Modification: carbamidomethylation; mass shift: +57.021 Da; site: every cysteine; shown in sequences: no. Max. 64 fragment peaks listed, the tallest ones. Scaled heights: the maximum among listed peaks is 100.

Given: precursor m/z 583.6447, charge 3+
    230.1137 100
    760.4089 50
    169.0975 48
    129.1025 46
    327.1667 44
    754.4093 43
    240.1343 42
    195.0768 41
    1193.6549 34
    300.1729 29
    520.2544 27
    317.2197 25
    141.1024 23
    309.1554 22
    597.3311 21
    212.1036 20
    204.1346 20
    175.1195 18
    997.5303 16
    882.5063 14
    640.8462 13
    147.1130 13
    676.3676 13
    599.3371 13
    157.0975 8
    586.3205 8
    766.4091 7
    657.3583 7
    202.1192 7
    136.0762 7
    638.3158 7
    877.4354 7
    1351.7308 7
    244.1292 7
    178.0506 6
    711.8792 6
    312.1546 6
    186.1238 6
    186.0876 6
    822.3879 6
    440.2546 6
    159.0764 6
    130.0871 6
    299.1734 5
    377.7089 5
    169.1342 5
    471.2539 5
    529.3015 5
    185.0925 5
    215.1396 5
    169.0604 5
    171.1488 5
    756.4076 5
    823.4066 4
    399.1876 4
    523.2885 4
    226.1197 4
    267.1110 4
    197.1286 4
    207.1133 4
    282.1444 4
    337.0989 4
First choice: TQPAASPVDKPAGPDLGK [99%]
Formula: C76H125N21O26; Calculated mass: 1747.9105 Da; Precursor mass error: +1.0 ppm; Explained intensity: 77%; Backbone bonds with an ion: 14 of 17; Protein match: Peptidase M23B (Pden_2729, A1B5L9); Location: 251-268; Taxon: Paracoccus denitrificans; Observed mass: 1747.912 Da
Fragment annotation:
129.1025: y1-H2O
130.0871: y1-NH3
141.1024: internal PA-CO
147.1130: y1
157.0975: internal SP-CO
159.0764: internal AS
169.0975: internal PA
169.1342: internal PV-CO
185.0925: internal SP
186.1238: y2-H2O
197.1286: internal PV
202.1192: a2
204.1346: y2
212.1036: b2-H2O
226.1197: internal QP
230.1137: b2
240.1343: internal PAA
244.1292: internal DK
299.1734: a3
309.1554: b3-H2O
312.1546: internal PVD
317.2197: y3
327.1667: b3
377.7089: y8²⁺
399.1876: internal SPVD
440.2546: internal PVDK
523.2885: internal PAASPV
529.3015: y5
586.3205: y6
597.3311: y12²⁺
640.8462: y13²⁺
657.3583: y7
676.3676: y14²⁺
711.8792: y15²⁺
754.4093: y8
760.4089: y16²⁺
882.5063: y9
997.5303: y10
1193.6549: y12
1351.7308: y14

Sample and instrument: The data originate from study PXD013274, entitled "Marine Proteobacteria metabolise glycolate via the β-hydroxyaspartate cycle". The analysed material came from Paracoccus denitrificans PD1222. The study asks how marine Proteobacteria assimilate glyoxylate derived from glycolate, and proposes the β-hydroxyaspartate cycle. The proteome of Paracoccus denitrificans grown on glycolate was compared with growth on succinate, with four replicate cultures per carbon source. The proteins had been digested by trypsin. The data come from Q Exactive.